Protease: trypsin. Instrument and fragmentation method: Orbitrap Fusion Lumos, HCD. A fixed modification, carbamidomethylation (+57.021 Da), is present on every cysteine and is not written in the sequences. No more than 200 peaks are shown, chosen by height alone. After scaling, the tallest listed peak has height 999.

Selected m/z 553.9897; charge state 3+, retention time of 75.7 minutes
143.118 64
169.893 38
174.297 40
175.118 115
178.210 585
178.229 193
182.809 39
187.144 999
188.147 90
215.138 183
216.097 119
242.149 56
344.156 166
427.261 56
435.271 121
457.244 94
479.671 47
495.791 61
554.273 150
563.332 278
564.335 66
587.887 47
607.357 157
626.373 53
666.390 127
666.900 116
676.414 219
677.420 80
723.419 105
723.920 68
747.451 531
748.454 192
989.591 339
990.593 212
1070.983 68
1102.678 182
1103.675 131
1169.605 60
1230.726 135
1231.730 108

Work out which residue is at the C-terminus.
The residue is arginine (R).

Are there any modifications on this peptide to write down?
Yes, the peptide bears a diglycine remnant of ubiquitin on K7.

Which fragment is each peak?
y1+ +R at 175.118, y3+ +FL at 435.271, y4+ +Q at 563.332, y5+ +L at 676.414, y6+ +A at 747.451, y7+ +K(gg) at 989.591, y8+ +I at 1102.678, y9+ +Q at 1230.726, y11++ +SQ at 723.419, b2+ +TI at 215.138, y9-NH3++ at 607.357, a2+ at 187.144, internal SQ at 216.097, internal QI at 242.149, internal SQQ at 344.156, internal ISQQ at 457.244, a2+ M+1 at 188.147, y4+ M+1 at 564.335, y5+ M+1 at 677.420, y11++ M+1 at 723.920, y6+ M+1 at 748.454, y7+ M+1 at 990.593, y8+ M+1 at 1103.675, y9+ M+1 at 1231.730

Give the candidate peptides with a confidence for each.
{"TISQQIK(gg)ALQFLR": "99%"}

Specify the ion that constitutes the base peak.
The signal at m/z 187.144 is annotated a2+: the first 2 residues (TI), charge 1+, minus CO.

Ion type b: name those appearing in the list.
b2.

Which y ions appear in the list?
y1, y3, y4, y5, y6, y7, y8, y9 and y11.